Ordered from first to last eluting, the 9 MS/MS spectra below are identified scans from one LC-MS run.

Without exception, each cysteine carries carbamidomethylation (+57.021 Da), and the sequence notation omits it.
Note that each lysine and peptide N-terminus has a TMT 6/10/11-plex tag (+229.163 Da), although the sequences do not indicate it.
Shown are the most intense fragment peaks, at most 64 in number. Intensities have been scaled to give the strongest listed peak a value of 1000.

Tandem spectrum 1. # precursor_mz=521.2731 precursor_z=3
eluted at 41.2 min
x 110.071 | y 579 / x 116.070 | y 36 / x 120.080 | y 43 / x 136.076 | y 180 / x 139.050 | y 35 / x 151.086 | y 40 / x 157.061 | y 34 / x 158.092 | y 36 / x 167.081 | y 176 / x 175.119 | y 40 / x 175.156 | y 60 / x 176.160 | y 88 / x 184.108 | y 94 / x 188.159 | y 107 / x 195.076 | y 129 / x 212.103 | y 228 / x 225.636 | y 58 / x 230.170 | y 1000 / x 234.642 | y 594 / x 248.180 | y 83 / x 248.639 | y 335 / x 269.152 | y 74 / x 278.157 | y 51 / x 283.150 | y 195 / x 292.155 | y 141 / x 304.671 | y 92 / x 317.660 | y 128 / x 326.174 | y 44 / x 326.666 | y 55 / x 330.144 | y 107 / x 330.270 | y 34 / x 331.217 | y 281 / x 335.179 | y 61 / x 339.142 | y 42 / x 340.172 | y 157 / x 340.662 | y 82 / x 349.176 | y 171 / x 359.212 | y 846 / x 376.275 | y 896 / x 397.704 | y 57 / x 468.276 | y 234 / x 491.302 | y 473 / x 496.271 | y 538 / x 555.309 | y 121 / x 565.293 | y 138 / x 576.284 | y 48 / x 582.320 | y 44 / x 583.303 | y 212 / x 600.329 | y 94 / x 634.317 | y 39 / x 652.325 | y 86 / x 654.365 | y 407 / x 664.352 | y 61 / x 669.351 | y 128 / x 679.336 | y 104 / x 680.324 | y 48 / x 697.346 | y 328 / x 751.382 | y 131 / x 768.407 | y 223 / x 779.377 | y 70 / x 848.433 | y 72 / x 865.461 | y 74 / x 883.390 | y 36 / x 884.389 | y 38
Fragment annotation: y1 +K (376.275) | y2 +D (491.302) | y3 +Y (654.365) | y4 +N (768.407) | y5 +P (865.461) | b1 +E (359.212) | b2 +H (496.271) | b2^2+ (248.639) | b3 +S (583.303) | b3^2+ (292.155) | b4 +N (697.346) | b4^2+ (349.176) | b5^2+ +P (397.704) | y4-NH3 (751.382) | y5-NH3 (848.433) | b3-H2O (565.293) | b3-H2O^2+ (283.150) | b4-H2O (679.336) | b4-NH3 (680.324) | b4-H2O^2+ (340.172) | b4-NH3^2+ (340.662) | a1 (331.217) | a2 (468.276) | a3 (555.309) | a4 (669.351) | internal-NP-CO (184.108) | internal-NP (212.103) | internal-HSN (339.142) | Imm-H (110.071) | Imm-Y (136.076) | intact tag (230.170)
Interpretation: EHSNPNYDK
Confidence: 0.99
Modifications: only the fixed ones; Explained intensity: 76%; Protein: Cytoplasmic dynein 1 heavy chain 1 (DYNC1H1, Q14204); Protein positions: 1984-1992; Organism: Homo sapiens

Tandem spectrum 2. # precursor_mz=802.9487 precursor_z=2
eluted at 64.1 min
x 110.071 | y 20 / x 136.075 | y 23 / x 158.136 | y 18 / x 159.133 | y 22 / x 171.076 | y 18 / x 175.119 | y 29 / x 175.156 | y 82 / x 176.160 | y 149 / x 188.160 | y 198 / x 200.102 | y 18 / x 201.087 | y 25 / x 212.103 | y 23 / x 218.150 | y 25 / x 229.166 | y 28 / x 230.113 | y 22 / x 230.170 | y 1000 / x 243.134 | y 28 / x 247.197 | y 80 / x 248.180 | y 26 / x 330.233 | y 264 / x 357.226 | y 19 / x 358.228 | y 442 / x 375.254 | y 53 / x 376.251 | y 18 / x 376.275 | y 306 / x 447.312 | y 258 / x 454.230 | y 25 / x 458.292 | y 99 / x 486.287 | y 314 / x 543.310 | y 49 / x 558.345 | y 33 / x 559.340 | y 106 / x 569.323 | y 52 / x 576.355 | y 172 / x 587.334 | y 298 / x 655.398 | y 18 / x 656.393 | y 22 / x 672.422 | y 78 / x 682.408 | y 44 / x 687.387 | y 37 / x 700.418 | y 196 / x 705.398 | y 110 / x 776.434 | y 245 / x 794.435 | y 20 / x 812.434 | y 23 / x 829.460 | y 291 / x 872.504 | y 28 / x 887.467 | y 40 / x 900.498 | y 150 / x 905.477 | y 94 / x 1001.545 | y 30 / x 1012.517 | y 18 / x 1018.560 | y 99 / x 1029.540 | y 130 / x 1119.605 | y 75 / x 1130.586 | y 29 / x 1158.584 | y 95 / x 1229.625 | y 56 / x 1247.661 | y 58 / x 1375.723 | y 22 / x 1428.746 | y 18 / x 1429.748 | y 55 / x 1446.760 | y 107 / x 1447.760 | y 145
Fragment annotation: y1 +K (376.275) | y2 +A (447.312) | y3 +E (576.355) | y4 +E (705.398) | y5 +A (776.434) | y6 +E (905.477) | y7 +L (1018.560) | y8 +T (1119.605) | y9 +Q (1247.661) | b1 +Q (358.228) | b2 +Q (486.287) | b3 +T (587.334) | b4 +L (700.418) | b5 +E (829.460) | b6 +A (900.498) | b7 +E (1029.540) | b8 +E (1158.584) | b9 +A (1229.625) | y3-H2O (558.345) | y4-H2O (687.387) | y6-H2O (887.467) | b3-H2O (569.323) | b4-H2O (682.408) | b5-NH3 (812.434) | b7-NH3 (1012.517) | a1 (330.233) | a2 (458.292) | a3 (559.340) | a4 (672.422) | a6 (872.504) | a7 (1001.545) | a8 (1130.586) | prec-NH3^2+ (794.435) | internal-EA (201.087) | internal-QT-H2O (212.103) | internal-QT (230.113) | internal-LE (243.134) | intact tag (230.170)
Interpretation: QQTLEAEEAK
Confidence: 0.99
Modifications: only the fixed ones; Explained intensity: 81%; Protein: Drebrin (DBN1, Q16643); Protein positions: 239-248; Organism: Homo sapiens

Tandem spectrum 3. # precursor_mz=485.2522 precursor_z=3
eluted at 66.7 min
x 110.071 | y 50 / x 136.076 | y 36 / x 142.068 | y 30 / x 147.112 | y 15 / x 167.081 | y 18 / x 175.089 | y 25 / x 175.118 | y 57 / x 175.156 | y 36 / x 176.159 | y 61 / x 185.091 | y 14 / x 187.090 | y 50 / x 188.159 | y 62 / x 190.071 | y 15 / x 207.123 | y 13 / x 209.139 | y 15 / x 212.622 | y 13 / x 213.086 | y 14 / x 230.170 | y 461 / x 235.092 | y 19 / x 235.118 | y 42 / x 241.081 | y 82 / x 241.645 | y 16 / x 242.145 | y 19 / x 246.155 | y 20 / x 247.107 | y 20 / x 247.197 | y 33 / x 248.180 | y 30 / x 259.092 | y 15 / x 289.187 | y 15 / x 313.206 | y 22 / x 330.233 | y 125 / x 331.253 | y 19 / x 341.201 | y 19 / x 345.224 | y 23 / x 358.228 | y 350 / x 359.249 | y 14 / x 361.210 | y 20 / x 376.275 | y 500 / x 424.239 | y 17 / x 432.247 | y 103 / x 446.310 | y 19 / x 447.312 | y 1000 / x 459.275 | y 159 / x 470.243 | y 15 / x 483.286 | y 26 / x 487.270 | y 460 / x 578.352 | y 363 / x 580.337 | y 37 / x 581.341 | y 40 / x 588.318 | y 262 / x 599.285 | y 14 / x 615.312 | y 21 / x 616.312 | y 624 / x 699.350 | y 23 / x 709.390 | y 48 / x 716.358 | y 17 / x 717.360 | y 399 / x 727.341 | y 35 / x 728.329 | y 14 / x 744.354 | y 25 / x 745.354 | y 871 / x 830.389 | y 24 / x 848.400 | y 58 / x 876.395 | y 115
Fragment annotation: y1 +K (376.275) | y2 +A (447.312) | y3 +M (578.352) | y4 +M (709.390) | b1 +Q (358.228) | b2 +E (487.270) | b3 +E (616.312) | b4 +E (745.354) | b5 +M (876.395) | y1-NH3 (359.249) | b2-NH3 (470.243) | b3-NH3 (599.285) | b4-H2O (727.341) | b4-NH3 (728.329) | a1 (330.233) | a2 (459.275) | a3 (588.318) | a4 (717.360) | a5 (848.400) | internal-EE-H2O (241.081) | internal-EE (259.092) | intact tag (230.170)
Interpretation: QEEEMMAK
Confidence: 0.99
Modifications: only the fixed ones; Explained intensity: 83%; Protein: Myosin-9 (MYH9, P35579); Protein positions: 843-850; Organism: Homo sapiens

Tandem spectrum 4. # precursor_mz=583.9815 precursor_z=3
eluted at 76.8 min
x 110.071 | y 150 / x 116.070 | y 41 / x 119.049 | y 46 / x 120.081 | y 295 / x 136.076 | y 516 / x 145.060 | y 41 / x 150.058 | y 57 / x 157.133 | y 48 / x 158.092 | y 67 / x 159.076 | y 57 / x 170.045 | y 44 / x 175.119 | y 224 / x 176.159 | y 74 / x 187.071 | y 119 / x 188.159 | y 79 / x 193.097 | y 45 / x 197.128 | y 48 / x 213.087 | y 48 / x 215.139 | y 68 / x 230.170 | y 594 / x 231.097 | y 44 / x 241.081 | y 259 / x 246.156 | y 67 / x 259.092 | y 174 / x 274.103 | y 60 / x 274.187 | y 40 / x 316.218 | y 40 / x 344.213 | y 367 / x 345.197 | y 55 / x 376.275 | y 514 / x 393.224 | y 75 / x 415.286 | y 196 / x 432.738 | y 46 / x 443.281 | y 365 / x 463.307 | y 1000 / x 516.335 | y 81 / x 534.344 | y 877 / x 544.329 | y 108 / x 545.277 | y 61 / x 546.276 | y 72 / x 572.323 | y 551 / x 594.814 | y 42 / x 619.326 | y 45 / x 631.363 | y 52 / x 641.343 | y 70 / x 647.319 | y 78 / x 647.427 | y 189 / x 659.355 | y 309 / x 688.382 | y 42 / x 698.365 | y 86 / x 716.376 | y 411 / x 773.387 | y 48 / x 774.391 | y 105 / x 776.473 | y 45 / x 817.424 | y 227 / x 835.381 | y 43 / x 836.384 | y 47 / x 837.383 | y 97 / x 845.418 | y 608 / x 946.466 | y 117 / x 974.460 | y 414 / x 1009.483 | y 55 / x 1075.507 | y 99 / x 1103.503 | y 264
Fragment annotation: y1 +K (376.275) | y2 +S (463.307) | y3 +A (534.344) | y4 +L (647.427) | y5 +E (776.473) | b1 +N (344.213) | b2 +V (443.281) | b3 +E (572.323) | b4 +S (659.355) | b5 +G (716.376) | b6 +E (845.418) | b7 +E (974.460) | b8 +E (1103.503) | y3-H2O (516.335) | b4-H2O (641.343) | b5-H2O (698.365) | a1 (316.218) | a2 (415.286) | a3 (544.329) | a4 (631.363) | a5 (688.382) | a6 (817.424) | a7 (946.466) | a8 (1075.507) | internal-SG (145.060) | internal-AS (159.076) | internal-GE (187.071) | internal-EE-CO (231.097) | internal-EE-H2O (241.081) | internal-EE (259.092) | internal-ESG (274.103) | intact tag (230.170)
Interpretation: NVESGEEELASK
Confidence: 0.99
Modifications: only the fixed ones; Explained intensity: 75%; Protein: Serine/threonine-protein phosphatase PGAM5, mitochondrial (PGAM5, Q96HS1); Protein positions: 77-88; Organism: Homo sapiens

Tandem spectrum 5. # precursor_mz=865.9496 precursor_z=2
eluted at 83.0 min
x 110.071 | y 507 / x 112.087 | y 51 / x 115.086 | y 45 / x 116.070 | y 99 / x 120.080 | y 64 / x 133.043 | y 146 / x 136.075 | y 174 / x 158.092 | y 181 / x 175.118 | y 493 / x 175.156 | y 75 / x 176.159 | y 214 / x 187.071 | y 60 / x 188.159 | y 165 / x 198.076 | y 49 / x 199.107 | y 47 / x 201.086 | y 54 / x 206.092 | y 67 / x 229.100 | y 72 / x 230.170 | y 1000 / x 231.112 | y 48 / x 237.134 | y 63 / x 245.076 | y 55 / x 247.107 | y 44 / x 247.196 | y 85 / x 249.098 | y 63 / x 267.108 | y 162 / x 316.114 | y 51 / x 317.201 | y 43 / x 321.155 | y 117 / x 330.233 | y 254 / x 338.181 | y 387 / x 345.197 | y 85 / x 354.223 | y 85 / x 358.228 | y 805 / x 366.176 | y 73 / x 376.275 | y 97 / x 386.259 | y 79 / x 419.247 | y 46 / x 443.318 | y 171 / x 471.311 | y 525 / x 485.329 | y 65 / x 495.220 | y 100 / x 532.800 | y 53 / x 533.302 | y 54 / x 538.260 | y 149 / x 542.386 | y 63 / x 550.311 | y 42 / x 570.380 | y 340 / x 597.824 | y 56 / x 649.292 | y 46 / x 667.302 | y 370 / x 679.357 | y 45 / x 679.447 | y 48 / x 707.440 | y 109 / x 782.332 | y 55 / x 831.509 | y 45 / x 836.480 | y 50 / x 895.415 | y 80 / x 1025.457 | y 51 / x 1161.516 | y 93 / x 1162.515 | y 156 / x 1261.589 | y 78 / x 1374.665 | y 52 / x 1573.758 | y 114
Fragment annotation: y1 +R (175.118) | y2 +Y (338.181) | y4 +AE (538.260) | y5 +E (667.302) | y6 +D (782.332) | y7 +L (895.415) | y9 +HE (1161.516) | b1 +Q (358.228) | b2 +L (471.311) | b3 +V (570.380) | b4 +H (707.440) | b5 +E (836.480) | b7^2+ +LD (532.800) | y1-NH3 (158.092) | y2-NH3 (321.155) | y5-H2O (649.292) | a1 (330.233) | a2 (443.318) | a3 (542.386) | a4 (679.447) | internal-EA (201.086) | internal-VH (237.134) | internal-DE (245.076) | internal-HE-H2O (249.098) | internal-HE (267.108) | internal-DEA (316.114) | internal-VHE (366.176) | internal-HELD (495.220) | Imm-H (110.071) | Imm-R-NH3 (112.087) | Imm-Y (136.075) | intact tag (230.170) | b7^2+ 13C (533.302)
Interpretation: QLVHELDEAEYR
Confidence: 0.99
Modifications: only the fixed ones; Explained intensity: 74%; Protein: Proteasome activator complex subunit 1 (PSME1, Q06323); Protein positions: 199-210; Organism: Homo sapiens

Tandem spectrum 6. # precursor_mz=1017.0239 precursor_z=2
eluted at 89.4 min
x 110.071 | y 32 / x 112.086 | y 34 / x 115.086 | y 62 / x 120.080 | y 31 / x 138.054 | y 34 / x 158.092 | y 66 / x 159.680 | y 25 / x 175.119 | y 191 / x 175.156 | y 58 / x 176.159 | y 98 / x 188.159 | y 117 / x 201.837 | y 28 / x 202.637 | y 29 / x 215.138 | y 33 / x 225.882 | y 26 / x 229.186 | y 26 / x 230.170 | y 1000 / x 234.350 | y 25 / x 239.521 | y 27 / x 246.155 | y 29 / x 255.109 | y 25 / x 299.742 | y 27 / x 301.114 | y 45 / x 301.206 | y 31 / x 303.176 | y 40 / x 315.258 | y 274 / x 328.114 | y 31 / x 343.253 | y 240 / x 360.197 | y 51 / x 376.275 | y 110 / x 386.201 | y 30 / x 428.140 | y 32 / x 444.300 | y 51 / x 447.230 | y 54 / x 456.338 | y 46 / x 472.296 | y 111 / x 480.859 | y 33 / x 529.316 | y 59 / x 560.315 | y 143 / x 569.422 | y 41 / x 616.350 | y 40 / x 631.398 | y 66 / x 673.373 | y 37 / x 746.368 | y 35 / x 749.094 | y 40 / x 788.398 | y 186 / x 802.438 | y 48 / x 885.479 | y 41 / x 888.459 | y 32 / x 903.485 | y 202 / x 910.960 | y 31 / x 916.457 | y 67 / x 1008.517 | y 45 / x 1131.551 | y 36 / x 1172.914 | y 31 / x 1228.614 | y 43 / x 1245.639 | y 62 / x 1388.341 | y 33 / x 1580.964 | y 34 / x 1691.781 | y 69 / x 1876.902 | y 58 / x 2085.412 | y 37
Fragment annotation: y1 +R (175.119) | y2 +A (246.155) | y3 +G (303.176) | y4 +G (360.197) | y5 +S (447.230) | y6 +L (560.315) | y8 +LE (802.438) | y9 +T (903.485) | y12 +QVD (1245.639) | b1 +I (343.253) | b2 +E (472.296) | b3 +G (529.316) | b4 +S (616.350) | b5 +G (673.373) | b6 +D (788.398) | b7 +Q (916.457) | y1-NH3 (158.092) | y9-H2O (885.479) | y12-NH3 (1228.614) | a1 (315.258) | a2 (444.300) | a7 (888.459) | internal-TL (215.138) | internal-GDQ (301.114) | Imm-R-NH3 (112.086) | intact tag (230.170)
Interpretation: IEGSGDQVDTLELSGGAR
Confidence: 0.99
Modifications: only the fixed ones; Explained intensity: 67%; Protein: Dynamin-2 (DNM2, P50570); Protein positions: 344-361; Organism: Homo sapiens

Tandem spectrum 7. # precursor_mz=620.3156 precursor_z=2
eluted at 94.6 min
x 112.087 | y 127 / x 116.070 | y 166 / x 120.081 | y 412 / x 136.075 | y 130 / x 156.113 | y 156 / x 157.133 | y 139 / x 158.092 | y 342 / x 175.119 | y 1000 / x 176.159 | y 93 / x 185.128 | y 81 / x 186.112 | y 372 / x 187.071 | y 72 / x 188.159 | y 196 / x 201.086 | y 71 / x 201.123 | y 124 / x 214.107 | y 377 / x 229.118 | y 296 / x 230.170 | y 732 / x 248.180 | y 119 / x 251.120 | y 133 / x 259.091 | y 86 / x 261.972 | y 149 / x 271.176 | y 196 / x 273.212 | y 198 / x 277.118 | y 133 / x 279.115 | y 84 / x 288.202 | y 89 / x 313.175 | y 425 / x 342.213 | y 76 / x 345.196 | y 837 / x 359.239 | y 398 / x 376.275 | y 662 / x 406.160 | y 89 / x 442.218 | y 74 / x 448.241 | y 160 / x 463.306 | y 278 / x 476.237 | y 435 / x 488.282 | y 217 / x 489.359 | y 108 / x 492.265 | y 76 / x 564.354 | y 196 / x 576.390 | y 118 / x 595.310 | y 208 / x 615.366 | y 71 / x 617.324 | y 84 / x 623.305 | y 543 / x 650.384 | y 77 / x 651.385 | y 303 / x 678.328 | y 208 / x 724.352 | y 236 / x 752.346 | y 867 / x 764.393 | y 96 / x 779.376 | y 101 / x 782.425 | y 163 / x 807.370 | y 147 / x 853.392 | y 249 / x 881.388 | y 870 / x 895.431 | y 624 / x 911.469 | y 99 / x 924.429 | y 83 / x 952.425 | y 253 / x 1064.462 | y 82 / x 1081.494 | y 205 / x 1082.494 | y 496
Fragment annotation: y1 +R (175.119) | y2 +L (288.202) | y3 +A (359.239) | y4 +E (488.282) | y5 +E (617.324) | y6 +F (764.393) | y7 +M (895.431) | b1 +D (345.196) | b2 +M (476.237) | b3 +F (623.305) | b4 +E (752.346) | b5 +E (881.388) | b6 +A (952.425) | y1-NH3 (158.092) | y2-NH3 (271.176) | y3-NH3 (342.213) | a2 (448.241) | a3 (595.310) | a4 (724.352) | a5 (853.392) | a6 (924.429) | internal-AL-CO (157.133) | internal-AL (185.128) | internal-EA (201.086) | internal-MF-CO (251.120) | internal-EE (259.091) | internal-FE (277.118) | internal-MF (279.115) | internal-FEE (406.160) | Imm-R-NH3 (112.087) | Imm-F (120.081) | intact tag (230.170)
Interpretation: DMFEEALR
Confidence: 0.99
Modifications: only the fixed ones; Explained intensity: 61%; Protein: DNA replication licensing factor MCM4 (MCM4, P33991); Protein positions: 838-845; Organism: Homo sapiens

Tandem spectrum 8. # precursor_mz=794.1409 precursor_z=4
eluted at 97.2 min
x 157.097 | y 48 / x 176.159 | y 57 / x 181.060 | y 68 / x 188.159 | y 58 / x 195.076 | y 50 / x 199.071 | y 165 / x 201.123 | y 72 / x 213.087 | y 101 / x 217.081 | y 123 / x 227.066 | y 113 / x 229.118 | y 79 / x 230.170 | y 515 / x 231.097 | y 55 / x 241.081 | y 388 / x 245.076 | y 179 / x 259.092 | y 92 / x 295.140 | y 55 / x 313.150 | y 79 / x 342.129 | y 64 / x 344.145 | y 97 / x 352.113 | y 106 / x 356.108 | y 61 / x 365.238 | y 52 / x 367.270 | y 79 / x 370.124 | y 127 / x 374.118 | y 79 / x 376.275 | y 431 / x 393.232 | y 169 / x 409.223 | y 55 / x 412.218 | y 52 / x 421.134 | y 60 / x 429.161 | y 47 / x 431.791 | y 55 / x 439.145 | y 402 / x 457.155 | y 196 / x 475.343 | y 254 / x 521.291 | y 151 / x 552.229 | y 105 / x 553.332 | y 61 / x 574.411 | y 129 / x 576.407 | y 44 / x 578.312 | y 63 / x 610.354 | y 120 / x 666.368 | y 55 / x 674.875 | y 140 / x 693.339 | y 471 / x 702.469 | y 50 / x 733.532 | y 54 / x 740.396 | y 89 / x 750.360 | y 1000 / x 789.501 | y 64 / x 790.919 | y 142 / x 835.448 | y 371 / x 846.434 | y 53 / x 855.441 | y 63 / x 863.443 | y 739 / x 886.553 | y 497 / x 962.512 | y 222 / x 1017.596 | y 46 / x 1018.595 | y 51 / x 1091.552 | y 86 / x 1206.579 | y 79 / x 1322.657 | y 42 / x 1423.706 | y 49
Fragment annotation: y1 +K (376.275) | y2 +K (733.532) | y2^2+ (367.270) | y3^2+ +E (431.791) | y5^2+ +NE (553.332) | y6^2+ +N (610.354) | y7^2+ +E (674.875) | y8^2+ +M (740.396) | y9^2+ +T (790.919) | y10^2+ +E (855.441) | b1 +Y (393.232) | b2 +Q (521.291) | b3 +G (578.312) | b4 +D (693.339) | b5 +G (750.360) | b6 +I (863.443) | b7 +V (962.512) | b8 +E (1091.552) | b9 +D (1206.579) | y7-NH3^2+ (666.368) | a1 (365.238) | a6 (835.448) | internal-VE-CO (201.123) | internal-ET-H2O (213.087) | internal-ED-CO (217.081) | internal-ED-H2O (227.066) | internal-VE (229.118) | internal-ET (231.097) | internal-EE-H2O (241.081) | internal-ED (245.076) | internal-EE (259.092) | internal-VED (344.145) | internal-EDE-H2O (356.108) | internal-EDE (374.118) | intact tag (230.170)
Interpretation: YQGDGIVEDEEETMENNEEKK
Confidence: 0.99
Modifications: only the fixed ones; Explained intensity: 68%; Protein: Bcl-2-associated transcription factor 1 (BCLAF1, Q9NYF8); Protein positions: 892-912; Organism: Homo sapiens

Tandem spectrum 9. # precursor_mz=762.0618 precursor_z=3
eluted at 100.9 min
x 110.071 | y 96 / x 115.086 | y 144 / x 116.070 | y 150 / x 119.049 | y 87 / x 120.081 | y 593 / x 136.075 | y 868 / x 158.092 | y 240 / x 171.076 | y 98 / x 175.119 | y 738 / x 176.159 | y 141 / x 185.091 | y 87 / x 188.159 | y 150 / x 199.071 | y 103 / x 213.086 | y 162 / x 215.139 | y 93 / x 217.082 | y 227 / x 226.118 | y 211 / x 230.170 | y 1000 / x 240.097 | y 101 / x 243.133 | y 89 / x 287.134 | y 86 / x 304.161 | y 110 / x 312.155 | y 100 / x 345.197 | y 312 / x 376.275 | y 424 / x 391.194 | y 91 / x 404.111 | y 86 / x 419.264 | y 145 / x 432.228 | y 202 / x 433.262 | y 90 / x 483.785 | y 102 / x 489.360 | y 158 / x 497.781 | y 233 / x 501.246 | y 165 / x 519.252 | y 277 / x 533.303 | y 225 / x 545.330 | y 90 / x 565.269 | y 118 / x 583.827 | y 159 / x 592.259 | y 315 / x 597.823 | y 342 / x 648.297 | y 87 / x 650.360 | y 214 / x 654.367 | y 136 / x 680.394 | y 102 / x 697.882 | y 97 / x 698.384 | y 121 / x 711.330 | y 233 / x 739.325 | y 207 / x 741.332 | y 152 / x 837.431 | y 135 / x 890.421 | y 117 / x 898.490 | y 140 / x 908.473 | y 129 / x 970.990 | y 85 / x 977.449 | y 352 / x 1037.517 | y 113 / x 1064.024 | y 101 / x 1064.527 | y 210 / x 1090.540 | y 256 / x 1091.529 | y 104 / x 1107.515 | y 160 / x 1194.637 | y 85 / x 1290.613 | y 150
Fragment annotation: y1 +R (175.119) | y2 +E (304.161) | y3 +S (391.194) | y4 +Q (519.252) | y5 +E (648.297) | y7 +EL (890.421) | y8 +S (977.449) | y9 +L (1090.540) | y11 +AE (1290.613) | b1 +D (345.197) | b3^2+ +KY (433.262) | b4^2+ +E (497.781) | b5^2+ +A (533.303) | b6 +E (1194.637) | b6^2+ (597.823) | b7^2+ +L (654.367) | b8^2+ +S (697.882) | y1-NH3 (158.092) | y2-NH3 (287.134) | y4-H2O (501.246) | Imm-Y (136.075) | intact tag (230.170) | b8^2+ 13C (698.384)
Interpretation: DKYEAELSELEQSER
Confidence: 0.99
Modifications: only the fixed ones; Explained intensity: 49%; Protein: Centrosomal protein of 131 kDa (CEP131, Q9UPN4); Protein positions: 931-945; Organism: Homo sapiens

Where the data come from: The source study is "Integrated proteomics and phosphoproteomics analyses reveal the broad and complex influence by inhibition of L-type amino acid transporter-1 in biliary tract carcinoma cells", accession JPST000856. The sample was taken from Homo sapiens. Conditions of this sample: strain: KKU-100; material: biliary tract cancer cells; extract: whole proteome. Digested with trypsin. The mass spectrometer used for acquisition was Q Exactive.